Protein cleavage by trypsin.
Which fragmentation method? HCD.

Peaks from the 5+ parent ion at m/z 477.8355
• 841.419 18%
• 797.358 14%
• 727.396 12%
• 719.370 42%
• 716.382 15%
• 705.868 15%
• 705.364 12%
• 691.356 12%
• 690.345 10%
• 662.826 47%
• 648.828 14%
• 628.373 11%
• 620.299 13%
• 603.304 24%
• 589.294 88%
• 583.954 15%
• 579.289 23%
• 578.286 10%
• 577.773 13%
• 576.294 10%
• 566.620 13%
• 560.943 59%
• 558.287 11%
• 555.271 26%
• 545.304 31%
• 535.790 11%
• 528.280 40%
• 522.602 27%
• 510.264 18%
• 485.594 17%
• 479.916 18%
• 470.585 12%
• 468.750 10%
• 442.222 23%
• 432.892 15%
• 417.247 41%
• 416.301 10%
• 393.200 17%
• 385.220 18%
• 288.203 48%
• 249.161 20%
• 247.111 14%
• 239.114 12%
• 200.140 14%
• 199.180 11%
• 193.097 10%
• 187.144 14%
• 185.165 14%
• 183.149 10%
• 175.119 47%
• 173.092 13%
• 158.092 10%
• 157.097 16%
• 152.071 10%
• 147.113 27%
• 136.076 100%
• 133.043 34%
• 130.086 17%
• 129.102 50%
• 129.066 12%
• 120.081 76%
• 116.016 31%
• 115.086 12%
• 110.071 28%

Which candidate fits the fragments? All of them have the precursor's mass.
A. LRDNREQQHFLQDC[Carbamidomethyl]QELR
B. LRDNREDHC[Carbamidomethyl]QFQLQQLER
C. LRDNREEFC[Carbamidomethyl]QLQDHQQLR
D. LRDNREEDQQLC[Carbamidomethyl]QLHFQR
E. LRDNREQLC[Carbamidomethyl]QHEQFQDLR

A: LRDNREQQHFLQDC[Carbamidomethyl]QELR.

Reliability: 0.99
Peak assignments: 175.12 y(1), 288.20 y(2), 417.25 y(3), 545.30 y(4), 385.22 b(3), 589.29 b(9)^2, 393.20 b(9)^3, 662.83 b(10)^2, 442.22 b(10)^3, 719.37 b(11)^2, 479.92 b(11)^3, 522.60 b(12)^3, 560.94 b(13)^3, 158.09 y(1)-NH3, 528.28 y(4)-NH3, 110.07 imm(H), 120.08 imm(F), 133.04 imm(C(cam))